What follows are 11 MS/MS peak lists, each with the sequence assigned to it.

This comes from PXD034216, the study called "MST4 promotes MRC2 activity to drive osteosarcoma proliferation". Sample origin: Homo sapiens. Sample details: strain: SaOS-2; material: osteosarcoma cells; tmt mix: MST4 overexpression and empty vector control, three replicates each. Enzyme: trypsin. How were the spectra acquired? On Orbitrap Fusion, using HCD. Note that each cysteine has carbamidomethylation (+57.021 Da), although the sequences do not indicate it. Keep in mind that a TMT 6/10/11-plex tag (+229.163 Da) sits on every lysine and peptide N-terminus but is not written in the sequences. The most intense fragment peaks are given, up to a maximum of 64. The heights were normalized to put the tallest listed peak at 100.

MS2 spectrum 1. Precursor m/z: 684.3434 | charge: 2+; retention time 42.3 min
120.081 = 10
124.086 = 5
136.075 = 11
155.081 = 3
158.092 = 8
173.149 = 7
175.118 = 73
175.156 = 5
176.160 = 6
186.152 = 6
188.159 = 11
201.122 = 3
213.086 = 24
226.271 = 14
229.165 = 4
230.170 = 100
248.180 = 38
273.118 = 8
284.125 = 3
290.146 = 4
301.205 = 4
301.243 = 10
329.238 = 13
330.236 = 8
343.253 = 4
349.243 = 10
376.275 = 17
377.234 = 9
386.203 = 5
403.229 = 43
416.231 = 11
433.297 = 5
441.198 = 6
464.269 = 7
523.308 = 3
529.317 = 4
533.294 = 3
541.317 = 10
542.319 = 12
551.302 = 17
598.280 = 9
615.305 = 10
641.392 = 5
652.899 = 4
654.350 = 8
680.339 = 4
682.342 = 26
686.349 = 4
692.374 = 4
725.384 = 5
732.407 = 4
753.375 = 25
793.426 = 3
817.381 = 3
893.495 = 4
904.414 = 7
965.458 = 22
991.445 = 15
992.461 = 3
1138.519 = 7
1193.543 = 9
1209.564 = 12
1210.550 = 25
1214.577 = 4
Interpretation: FSSMAPDLDR 99%
Calculated monoisotopic mass: 1366.6754 Da
Peaks accounted for:
  120.081 immonium F
  158.092 y1-NH3
  175.118 y1
  213.086 int PD
  230.170 cleaved tag
  273.118 y2-NH3
  284.125 int APD
  290.146 y2
  349.243 a1
  377.234 b1
  386.203 y3-NH3
  403.229 y3
  441.198 int PDLD
  464.269 b2
  523.308 a3
  533.294 b3-H2O
  551.302 b3
  598.280 y5-NH3
  615.305 y5
  654.350 a4
  682.342 b4
  686.349 y6
  725.384 a5
  753.375 b5
  817.381 y7
  904.414 y8
  965.458 b7
  991.445 y9

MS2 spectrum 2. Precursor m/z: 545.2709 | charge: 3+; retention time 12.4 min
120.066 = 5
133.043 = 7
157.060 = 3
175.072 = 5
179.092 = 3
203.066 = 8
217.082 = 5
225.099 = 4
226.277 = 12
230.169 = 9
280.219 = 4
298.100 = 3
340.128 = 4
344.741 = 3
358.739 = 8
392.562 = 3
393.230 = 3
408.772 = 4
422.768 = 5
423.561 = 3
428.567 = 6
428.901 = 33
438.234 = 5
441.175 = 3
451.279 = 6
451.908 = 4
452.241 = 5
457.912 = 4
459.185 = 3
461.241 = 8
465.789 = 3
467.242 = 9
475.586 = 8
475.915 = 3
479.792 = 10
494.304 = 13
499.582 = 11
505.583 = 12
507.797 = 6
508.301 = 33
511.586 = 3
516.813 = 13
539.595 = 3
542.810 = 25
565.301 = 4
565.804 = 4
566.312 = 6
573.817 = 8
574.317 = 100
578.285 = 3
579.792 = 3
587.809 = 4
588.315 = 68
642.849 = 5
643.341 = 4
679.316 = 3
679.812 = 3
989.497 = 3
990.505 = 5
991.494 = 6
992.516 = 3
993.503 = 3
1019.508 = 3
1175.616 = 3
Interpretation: KEQGGGCHSDT 99%
Calculated monoisotopic mass: 1632.7932 Da
Peaks accounted for:
  120.066 y1
  133.043 immonium C(cam)
  217.082 y2-H2O
  230.169 cleaved tag
  340.128 int HSD
  358.739 b2^2+
  422.768 b3^2+
  441.175 y4-H2O
  451.279 b4^2+
  459.185 y4
  479.792 b5^2+
  508.301 b6^2+
  539.595 precursor-NH3^3+
  588.315 b7^2+
  1175.616 b7

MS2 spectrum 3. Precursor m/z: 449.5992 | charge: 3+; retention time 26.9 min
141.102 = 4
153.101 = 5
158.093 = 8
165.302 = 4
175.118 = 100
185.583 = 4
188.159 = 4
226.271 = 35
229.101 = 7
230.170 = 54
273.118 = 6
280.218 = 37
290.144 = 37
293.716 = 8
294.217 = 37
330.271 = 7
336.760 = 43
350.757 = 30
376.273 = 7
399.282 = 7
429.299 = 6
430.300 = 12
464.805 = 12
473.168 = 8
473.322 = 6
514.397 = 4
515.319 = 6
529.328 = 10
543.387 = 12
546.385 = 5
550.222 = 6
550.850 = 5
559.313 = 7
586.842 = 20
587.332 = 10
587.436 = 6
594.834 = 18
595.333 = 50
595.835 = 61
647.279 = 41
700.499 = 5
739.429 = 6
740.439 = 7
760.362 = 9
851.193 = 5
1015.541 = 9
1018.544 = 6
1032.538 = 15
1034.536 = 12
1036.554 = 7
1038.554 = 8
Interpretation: KIPMEDR 99%
Calculated monoisotopic mass: 1345.7794 Da
Peaks accounted for:
  158.093 y1-NH3
  175.118 y1
  229.101 int PM
  230.170 cleaved tag
  273.118 y2-NH3
  290.144 y2
  294.217 b1^2+
  350.757 b2^2+
  399.282 b3^2+
  464.805 b4^2+
  473.168 int PMED
  529.328 b5^2+
  550.222 y4
  586.842 b6^2+
  587.436 b1
  647.279 y5
  700.499 b2
  760.362 y6

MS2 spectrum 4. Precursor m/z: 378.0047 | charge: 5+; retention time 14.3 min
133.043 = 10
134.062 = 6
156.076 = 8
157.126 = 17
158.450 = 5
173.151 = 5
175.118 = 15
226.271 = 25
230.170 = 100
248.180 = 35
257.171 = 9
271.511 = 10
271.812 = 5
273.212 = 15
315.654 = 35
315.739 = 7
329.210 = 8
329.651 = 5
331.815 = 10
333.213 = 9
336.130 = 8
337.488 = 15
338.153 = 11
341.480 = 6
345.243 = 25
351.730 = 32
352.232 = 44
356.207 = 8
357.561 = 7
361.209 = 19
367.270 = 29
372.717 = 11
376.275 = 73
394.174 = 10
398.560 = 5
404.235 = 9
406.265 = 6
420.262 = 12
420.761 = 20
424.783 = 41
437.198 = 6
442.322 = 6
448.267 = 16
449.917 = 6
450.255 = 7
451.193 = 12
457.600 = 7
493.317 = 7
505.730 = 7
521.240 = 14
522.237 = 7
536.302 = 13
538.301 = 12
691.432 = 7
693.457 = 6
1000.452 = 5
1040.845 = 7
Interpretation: MCHENHDKK 99%
Calculated monoisotopic mass: 1884.9907 Da
Peaks accounted for:
  133.043 immonium C(cam)
  230.170 cleaved tag
  329.210 y4^3+
  329.651 b3^2+
  333.213 a1
  361.209 b1
  367.270 y2^2+
  376.275 y1
  394.174 b4^2+
  424.783 y3^2+
  451.193 b5^2+
  493.317 y4^2+
  521.240 b2

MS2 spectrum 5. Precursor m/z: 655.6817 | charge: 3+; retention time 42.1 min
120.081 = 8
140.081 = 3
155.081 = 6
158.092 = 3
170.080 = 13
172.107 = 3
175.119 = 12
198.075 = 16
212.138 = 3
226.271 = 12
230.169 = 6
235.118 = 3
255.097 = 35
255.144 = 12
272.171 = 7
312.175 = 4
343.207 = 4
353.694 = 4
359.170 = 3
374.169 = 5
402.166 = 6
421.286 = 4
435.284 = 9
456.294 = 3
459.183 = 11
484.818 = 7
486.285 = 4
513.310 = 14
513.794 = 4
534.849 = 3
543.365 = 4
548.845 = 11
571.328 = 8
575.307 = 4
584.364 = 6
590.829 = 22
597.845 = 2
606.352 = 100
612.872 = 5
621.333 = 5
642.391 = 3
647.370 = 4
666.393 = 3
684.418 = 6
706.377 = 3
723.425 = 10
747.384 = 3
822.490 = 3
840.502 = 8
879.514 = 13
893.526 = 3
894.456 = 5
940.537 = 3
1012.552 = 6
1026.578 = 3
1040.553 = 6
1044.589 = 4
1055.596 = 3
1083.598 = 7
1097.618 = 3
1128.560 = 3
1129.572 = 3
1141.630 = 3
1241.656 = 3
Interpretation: NAAHTLPHFLGCLER 90%
Calculated monoisotopic mass: 1964.0253 Da
Peaks accounted for:
  120.081 immonium F
  158.092 y1-NH3
  175.119 y1
  230.169 cleaved tag
  312.175 b4^2+
  353.694 b5-H2O^2+
  486.285 b3
  621.333 y10^2+
  706.377 b5-H2O
  747.384 y6
  894.456 y7
  1128.560 y9
  1129.572 y9 iso1
  1241.656 y10

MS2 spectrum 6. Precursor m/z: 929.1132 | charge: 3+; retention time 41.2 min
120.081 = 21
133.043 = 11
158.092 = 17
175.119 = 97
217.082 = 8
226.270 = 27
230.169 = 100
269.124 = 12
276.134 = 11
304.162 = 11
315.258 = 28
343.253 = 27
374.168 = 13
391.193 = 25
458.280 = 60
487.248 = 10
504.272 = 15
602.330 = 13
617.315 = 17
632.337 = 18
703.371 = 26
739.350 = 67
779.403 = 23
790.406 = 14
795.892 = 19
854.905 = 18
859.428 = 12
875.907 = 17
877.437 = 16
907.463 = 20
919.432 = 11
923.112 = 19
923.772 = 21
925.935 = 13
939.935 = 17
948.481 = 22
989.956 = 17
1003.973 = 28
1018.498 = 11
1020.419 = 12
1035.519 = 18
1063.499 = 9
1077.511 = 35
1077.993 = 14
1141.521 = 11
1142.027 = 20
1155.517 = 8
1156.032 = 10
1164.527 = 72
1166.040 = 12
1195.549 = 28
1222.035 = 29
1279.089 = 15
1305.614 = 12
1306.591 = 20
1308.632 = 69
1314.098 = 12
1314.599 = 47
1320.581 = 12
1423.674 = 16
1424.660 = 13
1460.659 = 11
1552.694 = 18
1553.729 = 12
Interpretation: IDGSTSSAEREDLCQQFQLSER 99%
Calculated monoisotopic mass: 2784.3187 Da
Peaks accounted for:
  120.081 immonium F
  133.043 immonium C(cam)
  158.092 y1-NH3
  175.119 y1
  217.082 int SE
  230.169 cleaved tag
  276.134 int QF
  304.162 y2
  315.258 a1
  343.253 b1
  374.168 y3-NH3
  391.193 y3
  458.280 b2
  487.248 y4-NH3
  504.272 y4
  602.330 b4
  617.315 b10^2+
  632.337 y5
  703.371 b5
  739.350 b12^2+
  779.403 y6
  790.406 b6
  795.892 b13^2+
  854.905 y13^2+
  859.428 b7-H2O
  875.907 b14^2+
  877.437 b7
  907.463 y7
  919.432 y14^2+
  923.112 precursor-H2O^3+
  939.935 b15^2+
  948.481 b8
  989.956 y16-NH3^2+
  1003.973 b16^2+
  1018.498 y8-NH3
  1035.519 y8
  1077.511 b9
  1141.521 b18^2+
  1142.027 b18^2+ iso1
  1155.517 y20-H2O^2+
  1164.527 y20^2+
  1195.549 y9
  1222.035 y21^2+
  1308.632 y10
  1423.674 y11
  1460.659 b12-NH3
  1552.694 y12

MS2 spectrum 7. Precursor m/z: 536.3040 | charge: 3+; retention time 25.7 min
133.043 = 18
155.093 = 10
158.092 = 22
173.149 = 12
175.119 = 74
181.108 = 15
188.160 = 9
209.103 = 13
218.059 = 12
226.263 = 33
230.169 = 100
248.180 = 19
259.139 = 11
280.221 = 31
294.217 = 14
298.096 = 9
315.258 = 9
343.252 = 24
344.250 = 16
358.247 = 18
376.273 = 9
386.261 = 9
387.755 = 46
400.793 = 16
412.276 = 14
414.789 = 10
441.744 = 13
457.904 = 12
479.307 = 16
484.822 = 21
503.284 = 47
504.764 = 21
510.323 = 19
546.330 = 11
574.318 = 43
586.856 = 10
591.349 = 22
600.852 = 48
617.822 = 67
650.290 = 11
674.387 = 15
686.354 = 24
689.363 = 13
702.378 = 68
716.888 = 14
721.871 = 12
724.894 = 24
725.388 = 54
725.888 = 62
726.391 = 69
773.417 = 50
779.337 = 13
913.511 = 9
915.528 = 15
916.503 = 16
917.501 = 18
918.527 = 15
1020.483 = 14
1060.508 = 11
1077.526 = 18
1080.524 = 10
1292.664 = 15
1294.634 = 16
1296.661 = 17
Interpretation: KQIEDQMTR 99%
Calculated monoisotopic mass: 1605.8914 Da
Peaks accounted for:
  158.092 y1-NH3
  175.119 y1
  230.169 cleaved tag
  259.139 y2-NH3
  294.217 b1^2+
  358.247 b2^2+
  414.789 b3^2+
  479.307 b4^2+
  600.852 b6^2+
  650.290 y5
  716.888 b8^2+
  779.337 y6
  1020.483 y8

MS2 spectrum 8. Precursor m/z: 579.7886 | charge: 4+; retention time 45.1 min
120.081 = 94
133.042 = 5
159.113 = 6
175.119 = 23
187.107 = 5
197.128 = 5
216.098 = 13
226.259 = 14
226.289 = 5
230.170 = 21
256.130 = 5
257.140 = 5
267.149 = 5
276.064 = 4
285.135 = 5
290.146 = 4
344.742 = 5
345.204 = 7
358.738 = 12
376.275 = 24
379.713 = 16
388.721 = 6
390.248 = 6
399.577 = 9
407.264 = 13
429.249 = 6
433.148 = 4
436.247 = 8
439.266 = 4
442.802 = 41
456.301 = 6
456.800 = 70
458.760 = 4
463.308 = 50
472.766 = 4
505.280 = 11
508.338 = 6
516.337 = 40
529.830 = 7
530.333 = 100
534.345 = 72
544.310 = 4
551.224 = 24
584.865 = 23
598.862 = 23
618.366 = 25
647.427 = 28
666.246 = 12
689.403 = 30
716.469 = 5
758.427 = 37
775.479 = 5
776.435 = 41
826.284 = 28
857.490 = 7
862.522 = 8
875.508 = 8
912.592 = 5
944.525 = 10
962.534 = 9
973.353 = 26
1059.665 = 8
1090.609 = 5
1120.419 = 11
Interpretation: KEPVFHFFCDTCDR 99%
Calculated monoisotopic mass: 2315.1233 Da
Peaks accounted for:
  120.081 immonium F
  133.042 immonium C(cam)
  175.119 y1
  197.128 int PV
  230.170 cleaved tag
  257.140 int FH-CO
  276.064 int CD
  285.135 int FH
  290.146 y2
  358.738 b2^2+
  399.577 b6^3+
  407.264 b3^2+
  433.148 y3-NH3
  456.800 b4^2+
  530.333 b5^2+
  551.224 y4
  598.862 b6^2+
  666.246 y5
  716.469 b2
  826.284 y6
  912.592 b4
  973.353 y7
  1059.665 b5
  1120.419 y8

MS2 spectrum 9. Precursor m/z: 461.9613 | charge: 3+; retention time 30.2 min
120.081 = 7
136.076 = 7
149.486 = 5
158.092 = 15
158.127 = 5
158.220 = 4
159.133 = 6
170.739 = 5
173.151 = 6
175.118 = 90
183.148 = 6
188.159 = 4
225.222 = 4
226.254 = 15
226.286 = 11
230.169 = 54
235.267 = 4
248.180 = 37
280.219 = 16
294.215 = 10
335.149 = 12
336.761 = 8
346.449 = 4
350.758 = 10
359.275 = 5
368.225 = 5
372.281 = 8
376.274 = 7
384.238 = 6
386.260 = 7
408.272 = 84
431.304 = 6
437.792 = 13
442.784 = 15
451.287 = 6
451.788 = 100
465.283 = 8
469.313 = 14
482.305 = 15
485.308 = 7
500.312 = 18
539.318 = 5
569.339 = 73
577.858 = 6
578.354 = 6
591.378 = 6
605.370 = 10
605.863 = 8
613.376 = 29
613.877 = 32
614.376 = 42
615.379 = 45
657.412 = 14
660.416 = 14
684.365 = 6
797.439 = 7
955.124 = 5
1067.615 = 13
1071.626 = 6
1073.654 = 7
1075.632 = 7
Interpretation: KIDSPPIR 99%
Calculated monoisotopic mass: 1382.8651 Da
Peaks accounted for:
  158.092 y1-NH3
  175.118 y1
  230.169 cleaved tag
  294.215 b1^2+
  350.758 b2^2+
  368.225 y3-NH3
  408.272 b3^2+
  442.784 b4-H2O^2+
  451.788 b4^2+
  465.283 y4-NH3
  482.305 y4
  500.312 b5^2+
  569.339 y5
  684.365 y6

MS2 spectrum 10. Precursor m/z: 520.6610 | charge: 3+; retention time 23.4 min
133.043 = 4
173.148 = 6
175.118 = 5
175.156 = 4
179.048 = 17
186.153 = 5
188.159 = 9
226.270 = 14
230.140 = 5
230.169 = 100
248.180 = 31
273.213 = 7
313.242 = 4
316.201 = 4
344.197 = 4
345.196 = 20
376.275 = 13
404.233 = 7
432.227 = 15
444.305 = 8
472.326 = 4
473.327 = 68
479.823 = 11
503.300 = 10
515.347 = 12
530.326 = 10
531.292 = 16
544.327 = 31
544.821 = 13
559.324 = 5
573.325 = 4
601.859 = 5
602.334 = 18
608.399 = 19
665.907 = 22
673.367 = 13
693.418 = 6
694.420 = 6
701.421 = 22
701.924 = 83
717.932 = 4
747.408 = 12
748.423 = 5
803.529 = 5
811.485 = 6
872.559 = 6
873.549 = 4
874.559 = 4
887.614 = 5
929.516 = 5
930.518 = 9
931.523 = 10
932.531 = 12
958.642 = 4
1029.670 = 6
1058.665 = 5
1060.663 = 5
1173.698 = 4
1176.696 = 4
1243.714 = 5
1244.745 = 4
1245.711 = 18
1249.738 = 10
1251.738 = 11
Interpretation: DSVAAGKPK 99%
Calculated monoisotopic mass: 1558.9651 Da
Peaks accounted for:
  230.169 cleaved tag
  345.196 b1
  376.275 y1
  404.233 a2
  432.227 b2
  444.305 y4^2+
  473.327 y2
  479.823 y5^2+
  503.300 a3
  515.347 y6^2+
  531.292 b3
  544.327 b7^2+
  602.334 b4
  608.399 y8^2+
  673.367 b5
  887.614 y4
  958.642 y5
  1029.670 y6

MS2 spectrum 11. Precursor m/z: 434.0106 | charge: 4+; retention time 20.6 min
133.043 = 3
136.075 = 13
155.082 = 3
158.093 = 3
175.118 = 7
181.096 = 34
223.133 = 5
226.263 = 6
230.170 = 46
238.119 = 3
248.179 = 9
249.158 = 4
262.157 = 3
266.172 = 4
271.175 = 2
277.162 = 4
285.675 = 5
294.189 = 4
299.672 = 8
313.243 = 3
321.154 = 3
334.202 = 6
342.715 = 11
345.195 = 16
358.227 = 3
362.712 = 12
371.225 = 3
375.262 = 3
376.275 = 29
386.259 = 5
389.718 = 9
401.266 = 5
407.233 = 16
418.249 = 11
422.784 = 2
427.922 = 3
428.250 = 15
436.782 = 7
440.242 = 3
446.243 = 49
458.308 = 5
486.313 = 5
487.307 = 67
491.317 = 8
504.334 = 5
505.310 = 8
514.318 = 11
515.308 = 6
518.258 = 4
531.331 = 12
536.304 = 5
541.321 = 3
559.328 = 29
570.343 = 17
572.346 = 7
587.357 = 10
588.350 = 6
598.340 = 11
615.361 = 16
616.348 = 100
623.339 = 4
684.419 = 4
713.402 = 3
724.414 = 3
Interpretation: DKVAHHEGLIR 90%
Calculated monoisotopic mass: 1732.0150 Da
Peaks accounted for:
  158.093 y1-NH3
  175.118 y1
  230.170 cleaved tag
  271.175 y2-NH3
  345.195 b1
  362.712 y6^2+
  401.266 b3^2+
  436.782 b4^2+
  458.308 y4
  505.310 b5^2+
  587.357 y5
  724.414 y6